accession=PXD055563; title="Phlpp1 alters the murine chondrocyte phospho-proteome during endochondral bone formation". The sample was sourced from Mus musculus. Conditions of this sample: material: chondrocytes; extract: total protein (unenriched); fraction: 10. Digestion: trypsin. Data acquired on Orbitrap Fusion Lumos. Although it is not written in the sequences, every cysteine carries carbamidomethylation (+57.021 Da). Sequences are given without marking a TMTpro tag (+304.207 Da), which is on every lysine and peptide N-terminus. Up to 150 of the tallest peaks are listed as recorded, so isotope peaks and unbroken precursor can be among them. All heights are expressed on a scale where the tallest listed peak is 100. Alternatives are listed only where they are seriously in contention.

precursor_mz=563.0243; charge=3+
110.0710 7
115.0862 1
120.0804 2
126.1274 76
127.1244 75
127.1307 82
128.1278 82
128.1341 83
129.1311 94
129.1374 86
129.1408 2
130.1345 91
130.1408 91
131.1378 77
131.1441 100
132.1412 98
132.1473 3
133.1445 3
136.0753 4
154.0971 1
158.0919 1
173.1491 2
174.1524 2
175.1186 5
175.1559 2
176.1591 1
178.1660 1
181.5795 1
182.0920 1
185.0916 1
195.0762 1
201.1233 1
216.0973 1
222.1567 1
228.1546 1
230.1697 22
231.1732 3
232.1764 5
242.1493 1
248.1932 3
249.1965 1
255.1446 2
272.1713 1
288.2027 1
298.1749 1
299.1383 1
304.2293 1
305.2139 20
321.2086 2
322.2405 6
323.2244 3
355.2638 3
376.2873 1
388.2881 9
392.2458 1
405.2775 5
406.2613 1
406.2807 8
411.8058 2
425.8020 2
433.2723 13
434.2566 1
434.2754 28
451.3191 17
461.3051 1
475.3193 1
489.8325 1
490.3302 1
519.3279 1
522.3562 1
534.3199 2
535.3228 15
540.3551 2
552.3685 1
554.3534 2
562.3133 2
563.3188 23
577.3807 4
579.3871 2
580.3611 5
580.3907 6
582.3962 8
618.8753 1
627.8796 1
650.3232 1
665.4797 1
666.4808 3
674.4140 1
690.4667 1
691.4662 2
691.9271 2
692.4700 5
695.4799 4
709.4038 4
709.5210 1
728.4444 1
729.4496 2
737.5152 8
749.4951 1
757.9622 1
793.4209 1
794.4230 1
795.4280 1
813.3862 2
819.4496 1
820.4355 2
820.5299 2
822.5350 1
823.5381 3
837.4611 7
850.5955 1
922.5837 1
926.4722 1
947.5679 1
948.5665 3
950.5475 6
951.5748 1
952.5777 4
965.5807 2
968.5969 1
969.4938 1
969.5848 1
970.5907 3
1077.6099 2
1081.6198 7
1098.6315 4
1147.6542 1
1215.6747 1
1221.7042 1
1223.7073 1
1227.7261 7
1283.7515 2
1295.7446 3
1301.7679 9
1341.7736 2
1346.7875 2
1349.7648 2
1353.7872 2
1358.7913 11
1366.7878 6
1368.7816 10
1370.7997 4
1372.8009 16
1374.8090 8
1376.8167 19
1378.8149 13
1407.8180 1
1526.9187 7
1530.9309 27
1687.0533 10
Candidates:
1) KIGAEEK - 90%
Mods: only the fixed ones | Molecular formula: C57[13C]21H134N12[15N]6O21 | Cleavages seen: 5 of 6 | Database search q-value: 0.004
Assigned peaks: 126.1274: tag reporter, 127.1244: tag reporter, 127.1307: tag reporter, 128.1278: tag reporter, 128.1341: tag reporter, 129.1311: tag reporter, 129.1374: tag reporter, 129.1408: tag reporter, 130.1345: tag reporter, 130.1408: tag reporter, 131.1378: tag reporter, 131.1441: tag reporter, 132.1412: tag reporter, 132.1473: tag reporter, 133.1445: tag reporter, 305.2139: intact tag, 425.8020: b2++, 451.3191: y1+, 489.8325: b4++, 490.3302: b4++ 13C, 554.3534: b5++, 580.3611: y2+, 618.8753: b6++, 709.4038: y3+, 709.5210: a1+, 737.5152: b1+, 819.4496: y5-H2O+, 820.4355: y5-NH3+, 837.4611: y5+, 850.5955: b2+, 950.5475: y6+, 1687.0533: parent+